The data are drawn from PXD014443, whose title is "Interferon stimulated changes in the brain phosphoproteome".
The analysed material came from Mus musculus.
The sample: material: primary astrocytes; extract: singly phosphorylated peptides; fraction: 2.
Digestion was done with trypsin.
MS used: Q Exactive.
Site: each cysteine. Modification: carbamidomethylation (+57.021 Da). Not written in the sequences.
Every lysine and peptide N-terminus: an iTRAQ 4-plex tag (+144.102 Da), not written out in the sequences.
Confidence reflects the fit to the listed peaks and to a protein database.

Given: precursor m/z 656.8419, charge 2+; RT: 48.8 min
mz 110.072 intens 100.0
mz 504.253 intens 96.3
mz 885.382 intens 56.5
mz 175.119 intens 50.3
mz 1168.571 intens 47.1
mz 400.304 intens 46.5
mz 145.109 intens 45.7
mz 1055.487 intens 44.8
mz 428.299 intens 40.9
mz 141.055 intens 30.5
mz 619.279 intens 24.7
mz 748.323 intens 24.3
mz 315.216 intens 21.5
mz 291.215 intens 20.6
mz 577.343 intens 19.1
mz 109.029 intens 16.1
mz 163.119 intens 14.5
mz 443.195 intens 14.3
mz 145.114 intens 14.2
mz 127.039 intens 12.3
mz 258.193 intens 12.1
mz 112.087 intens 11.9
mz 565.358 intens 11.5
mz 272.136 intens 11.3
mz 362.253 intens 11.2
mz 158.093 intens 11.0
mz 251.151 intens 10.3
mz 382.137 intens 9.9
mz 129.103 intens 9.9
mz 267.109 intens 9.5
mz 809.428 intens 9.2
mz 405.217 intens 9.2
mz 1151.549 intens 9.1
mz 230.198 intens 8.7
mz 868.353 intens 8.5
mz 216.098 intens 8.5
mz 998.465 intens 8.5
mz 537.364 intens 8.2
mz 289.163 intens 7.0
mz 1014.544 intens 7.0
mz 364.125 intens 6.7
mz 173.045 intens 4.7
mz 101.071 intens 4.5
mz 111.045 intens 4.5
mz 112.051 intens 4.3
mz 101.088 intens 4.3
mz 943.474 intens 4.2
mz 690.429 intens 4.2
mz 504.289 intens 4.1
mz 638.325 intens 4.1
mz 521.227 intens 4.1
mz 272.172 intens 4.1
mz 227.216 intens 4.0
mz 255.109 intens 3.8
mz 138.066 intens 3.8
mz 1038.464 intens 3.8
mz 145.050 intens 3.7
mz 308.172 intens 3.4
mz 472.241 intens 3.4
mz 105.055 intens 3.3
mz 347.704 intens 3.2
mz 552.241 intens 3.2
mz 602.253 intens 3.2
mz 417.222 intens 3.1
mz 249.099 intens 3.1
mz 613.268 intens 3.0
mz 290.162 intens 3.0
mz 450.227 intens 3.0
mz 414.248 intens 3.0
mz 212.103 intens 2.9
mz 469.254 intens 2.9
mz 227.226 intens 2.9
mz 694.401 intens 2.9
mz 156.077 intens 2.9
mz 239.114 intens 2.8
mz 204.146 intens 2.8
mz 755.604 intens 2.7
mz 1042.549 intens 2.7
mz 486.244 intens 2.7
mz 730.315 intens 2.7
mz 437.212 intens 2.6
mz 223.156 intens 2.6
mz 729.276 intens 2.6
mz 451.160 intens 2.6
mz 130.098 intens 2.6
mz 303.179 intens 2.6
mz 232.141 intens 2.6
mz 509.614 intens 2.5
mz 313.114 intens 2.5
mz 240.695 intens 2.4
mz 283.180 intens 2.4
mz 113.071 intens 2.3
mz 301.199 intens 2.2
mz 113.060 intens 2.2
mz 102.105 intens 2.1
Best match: LGIHEDSQNR [secure, 99%]
Formula: C51[13C]3H89N18[15N]O19; Theoretical neutral mass: 1311.6653 Da; Error: +3.0 ppm; Explained intensity: 69%; Protein match: Heat shock protein HSP 90-alpha (Hsp90aa1, P07901); Measured neutral mass: 1311.669 Da; Residues the ladder does not order: none
Fragment matches: Q immonium = 101.071 | H immonium = 110.072 | R-NH3 immonium = 112.087 | cleaved tag = 145.109 | y1-NH3 = 158.093 | y1 = 175.119 | int(SQ) = 216.098 | int(IH-CO) = 223.156 | a1 = 230.198 | int(HE-CO) = 239.114 | int(HE-H2O) = 249.099 | int(IH) = 251.151 | b1 = 258.193 | int(HE) = 267.109 | y2-NH3 = 272.136 | y2 = 289.163 | int(GIH) = 308.172 | b2 = 315.216 | b5^2+ = 347.704 | int(HED-H2O) = 364.125 | int(HED) = 382.137 | a3 = 400.304 | b6^2+ = 405.217 | y3 = 417.222 | b3 = 428.299 | int(GIHE) = 437.212 | y7^2+ = 443.195 | y4-H2O = 486.244 | y4 = 504.253 | a4 = 537.364 | b4 = 565.358 | y5-NH3 = 602.253 | y5 = 619.279 | b5 = 694.401 | y6-H2O = 730.315 | y6 = 748.323 | b6 = 809.428 | y7-NH3 = 868.353 | y7 = 885.382 | y8 = 998.465 | y9-NH3 = 1038.464 | y9 = 1055.487